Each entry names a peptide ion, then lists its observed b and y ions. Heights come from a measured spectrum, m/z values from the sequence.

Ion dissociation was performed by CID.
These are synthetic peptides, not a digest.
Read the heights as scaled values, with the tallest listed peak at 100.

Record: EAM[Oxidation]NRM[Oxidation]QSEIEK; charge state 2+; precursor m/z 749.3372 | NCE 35
276.155 = 31% y2
389.239 = 24% y3
490.700 = 12% b8²⁺
518.282 = 59% y4
555.221 = 23% b9²⁺
605.314 = 68% y5
611.763 = 24% b10²⁺
649.297 = 18% y10²⁺
684.816 = 100% y11²⁺
733.373 = 25% y6
880.408 = 10% y7
980.392 = 23% b8
1109.435 = 95% b9
1222.519 = 24% b10
1351.562 = 59% b11

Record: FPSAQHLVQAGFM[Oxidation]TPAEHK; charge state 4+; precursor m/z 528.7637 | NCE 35
162.089 = 1% y4³⁺
207.111 = 1% y3²⁺
228.122 = 2% y6³⁺
245.128 = 18% b2
277.134 = 1% y7³⁺
284.172 = 6% y2
291.156 = 9% y5²⁺
326.157 = 5% y8³⁺
332.160 = 1% b3
334.661 = 5% b6²⁺
341.680 = 2% y6²⁺
345.164 = 2% y9³⁺
391.203 = 16% b7²⁺
403.198 = 1% b4
411.529 = 3% y11³⁺
413.214 = 4% y3
415.197 = 6% y7²⁺
440.737 = 14% b8²⁺
444.552 = 2% y12³⁺
484.251 = 13% y4
488.731 = 7% y8²⁺
504.767 = 9% b9²⁺
517.242 = 16% y9²⁺
531.256 = 1% b5
540.285 = 7% b10²⁺
552.761 = 6% y10²⁺
568.796 = 18% b11²⁺
581.304 = 44% y5
594.298 = 6% y16³⁺
623.309 = 100% y17³⁺
642.330 = 40% b12²⁺
655.660 = 84% y18³⁺
655.981 = 84% b18³⁺
666.324 = 29% y12²⁺
668.315 = 10% b6
682.352 = 15% y6
715.848 = 17% b13²⁺
722.866 = 9% y13²⁺
766.372 = 4% b14²⁺
781.399 = 5% b7
791.396 = 3% y14²⁺
814.898 = 2% b15²⁺
829.387 = 4% y7
850.417 = 1% b16²⁺
855.425 = 1% y15²⁺
880.468 = 4% b8
890.944 = 1% y16²⁺
934.460 = 1% y17²⁺
976.456 = 1% y8
1008.526 = 1% b9
1033.477 = 1% y9
1079.563 = 1% b10
1104.514 = 1% y10
1136.585 = 1% b11

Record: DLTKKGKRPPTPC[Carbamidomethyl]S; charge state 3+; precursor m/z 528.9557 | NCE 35
229.118 = 8% b2
266.081 = 10% y2
330.166 = 2% b3
363.133 = 51% y3
386.240 = 3% b7²⁺
407.697 = 1% y7²⁺
458.261 = 8% b4
464.181 = 24% y4
464.290 = 24% b8²⁺
471.745 = 1% y8²⁺
500.256 = 15% y9²⁺
512.817 = 1% b9²⁺
561.234 = 3% y5
561.343 = 3% b10²⁺
564.303 = 13% y10²⁺
586.356 = 5% b5
611.867 = 100% b11²⁺
628.351 = 17% y11²⁺
643.377 = 2% b6
658.286 = 10% y6
660.393 = 18% b12²⁺
678.874 = 68% y12²⁺
735.417 = 1% y13²⁺
740.409 = 72% b13²⁺
771.472 = 1% b7
814.388 = 3% y7
927.573 = 1% b8
942.483 = 1% y8
999.504 = 2% y9
1024.626 = 1% b9
1127.599 = 1% y10

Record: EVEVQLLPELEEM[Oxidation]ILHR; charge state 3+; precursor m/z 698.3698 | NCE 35
213.135 = 1% y3²⁺
229.118 = 2% b2
312.178 = 2% y2
343.194 = 1% y5²⁺
358.161 = 1% b3
425.262 = 1% y3
457.229 = 1% b4
472.237 = 1% y7²⁺
528.779 = 1% y8²⁺
538.346 = 1% y4
585.288 = 2% b5
593.300 = 1% y9²⁺
641.827 = 40% y10²⁺
685.381 = 1% y5
698.369 = 1% y11²⁺
698.372 = 1% b6
754.911 = 62% y12²⁺
811.456 = 4% b7
814.424 = 1% y6
818.940 = 100% y13²⁺
868.474 = 22% y14²⁺
908.509 = 1% b8
932.995 = 27% y15²⁺
943.467 = 1% y7
959.995 = 1% b16²⁺
982.530 = 1% y16²⁺
1037.551 = 1% b9
1056.551 = 1% y8
1150.635 = 1% b10
1185.593 = 1% y9
1279.678 = 1% b11
1282.646 = 1% y10
1395.730 = 1% y11

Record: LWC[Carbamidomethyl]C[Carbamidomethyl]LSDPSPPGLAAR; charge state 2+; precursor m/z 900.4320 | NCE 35
300.171 = 1% b2
317.193 = 4% y3
430.277 = 2% y4
433.248 = 1% y9²⁺
460.201 = 5% b3
487.299 = 1% y5
534.278 = 1% y11²⁺
584.352 = 5% y6
620.232 = 3% b4
670.835 = 1% y13²⁺
681.404 = 52% y7
733.316 = 12% b5
750.850 = 24% y14²⁺
768.436 = 5% y8
820.348 = 9% b6
843.890 = 3% y15²⁺
865.489 = 100% y9
935.375 = 45% b7
980.516 = 24% y10
1032.428 = 1% b8
1067.548 = 26% y11
1119.460 = 32% b9
1180.632 = 6% y12
1216.513 = 1% b10
1313.565 = 1% b11
1340.663 = 7% y13
1370.587 = 2% b12
1483.671 = 6% b13
1500.693 = 3% y14
1554.708 = 4% b14
1625.745 = 3% b15

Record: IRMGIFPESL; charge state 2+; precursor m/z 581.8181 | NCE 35
219.134 = 10% y2
270.192 = 6% b2
286.173 = 1% b5²⁺
348.177 = 1% y3
401.233 = 1% b3
408.233 = 3% b7²⁺
445.229 = 80% y4
458.254 = 3% b4
472.755 = 6% b8²⁺
516.271 = 40% b9²⁺
525.276 = 2% y9²⁺
571.338 = 39% b5
592.298 = 30% y5
705.382 = 1% y6
718.407 = 100% b6
762.403 = 2% y7
815.460 = 1% b7
893.444 = 10% y8
944.502 = 23% b8
1031.534 = 3% b9
1049.545 = 1% y9

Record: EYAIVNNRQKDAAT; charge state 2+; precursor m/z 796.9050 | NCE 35
262.140 = 1% y3
293.113 = 10% b2
364.150 = 29% b3
377.167 = 1% y4
395.214 = 1% y7²⁺
452.236 = 1% y8²⁺
477.234 = 20% b4
505.262 = 9% y5
509.257 = 2% y9²⁺
544.778 = 1% b9²⁺
558.791 = 23% y10²⁺
576.303 = 9% b5
608.825 = 9% b10²⁺
615.333 = 25% y11²⁺
633.320 = 4% y6
650.852 = 22% y12²⁺
666.339 = 100% b11²⁺
690.346 = 3% b6
701.857 = 46% b12²⁺
732.384 = 34% y13²⁺
737.376 = 47% b13²⁺
804.389 = 1% b7
903.464 = 13% y8
960.490 = 15% b8
1017.507 = 59% y9
1088.548 = 21% b9
1116.576 = 57% y10
1216.643 = 15% b10
1229.660 = 8% y11
1300.697 = 4% y12
1331.670 = 2% b11
1402.707 = 1% b12

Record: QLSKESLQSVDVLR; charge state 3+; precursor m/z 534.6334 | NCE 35
175.119 = 3% y1
229.142 = 1% b4²⁺
242.150 = 6% b2
251.653 = 1% y4²⁺
288.203 = 6% y2
301.187 = 7% y5²⁺
329.182 = 2% b3
337.179 = 1% b6²⁺
344.703 = 7% y6²⁺
387.271 = 17% y3
393.721 = 6% b7²⁺
408.732 = 21% y7²⁺
457.277 = 1% b4
457.751 = 17% b8²⁺
465.274 = 2% y8²⁺
501.267 = 9% b9²⁺
502.298 = 100% y4
508.790 = 7% y9²⁺
573.312 = 1% y10²⁺
586.320 = 1% b5
601.367 = 20% y5
608.314 = 7% b11²⁺
637.359 = 4% y11²⁺
673.352 = 4% b6
680.875 = 54% y12²⁺
688.399 = 66% y6
714.391 = 3% b13²⁺
737.417 = 3% y13²⁺
786.436 = 7% b7
816.457 = 11% y7
914.494 = 1% b8
929.541 = 1% y8
1001.526 = 1% b9
1100.595 = 1% b10